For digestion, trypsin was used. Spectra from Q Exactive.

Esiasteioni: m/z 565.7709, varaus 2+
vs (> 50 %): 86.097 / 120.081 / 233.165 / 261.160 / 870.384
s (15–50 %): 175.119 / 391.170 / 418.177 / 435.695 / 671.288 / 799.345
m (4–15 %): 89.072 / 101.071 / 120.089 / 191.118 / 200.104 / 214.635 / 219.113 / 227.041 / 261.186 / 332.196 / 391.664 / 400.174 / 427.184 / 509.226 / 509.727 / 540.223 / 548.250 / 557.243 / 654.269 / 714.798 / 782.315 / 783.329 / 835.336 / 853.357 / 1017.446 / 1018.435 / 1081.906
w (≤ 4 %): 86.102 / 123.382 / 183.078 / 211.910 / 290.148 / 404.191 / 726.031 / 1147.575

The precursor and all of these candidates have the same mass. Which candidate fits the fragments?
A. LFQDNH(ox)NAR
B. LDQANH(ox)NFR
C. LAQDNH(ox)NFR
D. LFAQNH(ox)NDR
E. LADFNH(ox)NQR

It's D: LFAQNH(ox)NDR.

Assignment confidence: high, 90%
Peak labels:
233.165	a2
870.384	y7
120.081	imm F
86.097	imm L/I
261.160	b2
671.288	y5
799.345	y6
435.695	y7^2
175.119	y1
391.170	y6-H2O^2
391.664	y6-NH3^2
1017.446	y8
782.315	y6-NH3
200.104	int. AQ
191.118	int. FA-CO
509.727	y8^2 isotope
219.113	int. FA
853.357	y7-NH3
509.226	y8^2
332.196	b3
654.269	y5-NH3
101.071	imm Q
540.223	y4-NH3
557.243	y4
427.184	y7-NH3^2
400.174	y6^2
290.148	y2
404.191	y3